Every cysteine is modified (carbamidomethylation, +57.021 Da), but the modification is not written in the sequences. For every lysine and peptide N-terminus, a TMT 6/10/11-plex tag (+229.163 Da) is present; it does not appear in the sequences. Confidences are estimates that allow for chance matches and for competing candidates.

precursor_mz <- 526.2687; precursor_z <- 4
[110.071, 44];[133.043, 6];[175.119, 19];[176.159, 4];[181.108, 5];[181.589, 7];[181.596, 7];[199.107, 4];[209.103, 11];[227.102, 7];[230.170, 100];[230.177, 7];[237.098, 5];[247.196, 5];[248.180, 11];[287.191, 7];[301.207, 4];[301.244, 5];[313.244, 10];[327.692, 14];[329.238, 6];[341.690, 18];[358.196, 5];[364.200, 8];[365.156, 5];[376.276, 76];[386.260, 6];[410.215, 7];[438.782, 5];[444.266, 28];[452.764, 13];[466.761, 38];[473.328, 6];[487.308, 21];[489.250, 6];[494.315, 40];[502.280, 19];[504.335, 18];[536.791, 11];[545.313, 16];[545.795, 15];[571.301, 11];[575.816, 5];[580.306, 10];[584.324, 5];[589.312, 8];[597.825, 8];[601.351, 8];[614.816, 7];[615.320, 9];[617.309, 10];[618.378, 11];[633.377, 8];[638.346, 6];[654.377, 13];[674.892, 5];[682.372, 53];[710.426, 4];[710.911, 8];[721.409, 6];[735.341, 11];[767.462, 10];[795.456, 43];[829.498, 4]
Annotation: {"376.276": "y1 +K", "504.335": "y2 +Q", "618.378": "y3 +N", "329.238": "b1 +V", "444.266": "b2 +D", "545.313": "b3 +T", "682.372": "b4 +H", "341.690": "b4^2", "795.456": "b5 +I", "466.761": "b6^2 +H", "502.280": "b7^2 +A", "545.795": "b8^2 +S", "364.200": "b8^3", "589.312": "b9^2 +S", "487.308": "y2-NH3", "601.351": "y3-NH3", "536.791": "b8-H2O^2", "580.306": "b9-H2O^2", "301.244": "a1", "654.377": "a4", "767.462": "a5", "181.108": "internal HA-CO", "209.103": "internal HA", "110.071": "imm H", "133.043": "imm C(cam)", "230.170": "whole tag"}
Possible identities:
1. VDTHIHASSCM[+15.9949]NQK - firm
Share of listed intensity explained: 66% | Backbone bonds with an ion: 12 of 13 | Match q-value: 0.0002 | Observed mass: 2101.046 Da | Order not fixed by the main ion series: C10-M11

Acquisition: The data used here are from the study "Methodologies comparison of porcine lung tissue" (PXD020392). Sample source (organism): Sus scrofa domesticus. Conditions of this sample: material: lung tissue; tmt mix: control and hydrogen sulfide inhalation lung samples; fraction: fraction 4. Proteins were proteolysed with trypsin. Acquisition: HCD on Orbitrap Fusion Lumos.